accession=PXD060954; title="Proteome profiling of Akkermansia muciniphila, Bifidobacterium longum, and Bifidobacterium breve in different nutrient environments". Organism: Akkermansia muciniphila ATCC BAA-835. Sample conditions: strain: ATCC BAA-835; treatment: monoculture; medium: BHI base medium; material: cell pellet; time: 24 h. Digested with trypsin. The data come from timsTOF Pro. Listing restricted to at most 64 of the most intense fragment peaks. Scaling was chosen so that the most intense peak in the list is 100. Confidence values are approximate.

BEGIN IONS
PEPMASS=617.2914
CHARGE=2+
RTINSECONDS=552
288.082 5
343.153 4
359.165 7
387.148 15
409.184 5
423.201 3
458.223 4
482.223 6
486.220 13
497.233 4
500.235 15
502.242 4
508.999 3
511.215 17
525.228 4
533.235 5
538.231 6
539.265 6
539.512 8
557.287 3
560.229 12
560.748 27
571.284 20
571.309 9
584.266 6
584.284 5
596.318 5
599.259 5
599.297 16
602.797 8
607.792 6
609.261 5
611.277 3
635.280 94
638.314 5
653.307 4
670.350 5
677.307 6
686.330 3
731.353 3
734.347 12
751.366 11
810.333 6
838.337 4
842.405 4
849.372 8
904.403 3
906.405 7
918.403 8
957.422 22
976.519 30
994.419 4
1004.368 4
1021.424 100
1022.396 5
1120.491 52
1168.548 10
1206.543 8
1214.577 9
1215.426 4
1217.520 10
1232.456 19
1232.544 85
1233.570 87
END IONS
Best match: IVN[Deamidated]GDVPESM[Oxidation]R (0.99)
Modified residues: deamidation on N3 and oxidation on M10
Chemical formula: C50H84N14O20S
Precursor mass error: -2.0 ppm
Cleavages seen: 8 of 10
Protein's organism: Akkermansia muciniphila
Neutral mass: 1232.568 Da
Interpreted peaks: [(288.08, "int N[Deamidated]GD"), (359.17, "y(6)-NH3++"), (387.15, "int VN[Deamidated]GD"), (409.18, "y(3)"), (482.22, "b(5)-H2O"), (500.24, "b(5)"), (511.22, "y(9)++"), (538.23, "y(4)"), (560.75, "y(10)++"), (571.28, "y(5)-CH4SO"), (571.31, "a(6)"), (599.30, "b(6)"), (635.28, "y(5)"), (670.35, "y(6)-CH4SO"), (734.35, "y(6)"), (849.37, "y(7)"), (906.41, "y(8)"), (957.42, "y(9)-CH4SO"), (1021.42, "y(9)"), (1120.49, "y(10)"), (1233.57, "precursor")]